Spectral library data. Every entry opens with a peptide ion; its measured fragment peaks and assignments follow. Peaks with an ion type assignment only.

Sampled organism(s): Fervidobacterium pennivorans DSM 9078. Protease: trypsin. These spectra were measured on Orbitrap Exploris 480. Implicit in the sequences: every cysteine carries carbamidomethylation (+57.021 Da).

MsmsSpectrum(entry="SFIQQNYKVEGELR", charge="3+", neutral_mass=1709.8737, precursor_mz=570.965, mz_values=[120.081, 136.076, 175.119, 207.113, 235.108, 242.150, 257.125, 288.204, 474.268, 603.312, 609.317, 609.815, 618.327, 673.349, 673.842, 682.348, 702.378, 738.894, 830.473, 993.534, 1107.579, 1218.607, 1235.630], intensity_values=[27, 20, 13, 100, 31, 11, 5, 18, 13, 19, 8, 13, 7, 19, 33, 8, 26, 18, 15, 9, 14, 4, 11], assignment=["imm. F", "imm. Y", "y1+", "a2+", "b2+", "IQ internal", "QQ internal", "y2+", "y4+", "y5+", "y10-H2O++", "y10-NH3++", "y10++", "y11-H2O++", "y11-NH3++", "y11++", "y6+", "y12++", "y7+", "y8+", "y9+", "y10-NH3+", "y10+"])
Confidence: 99%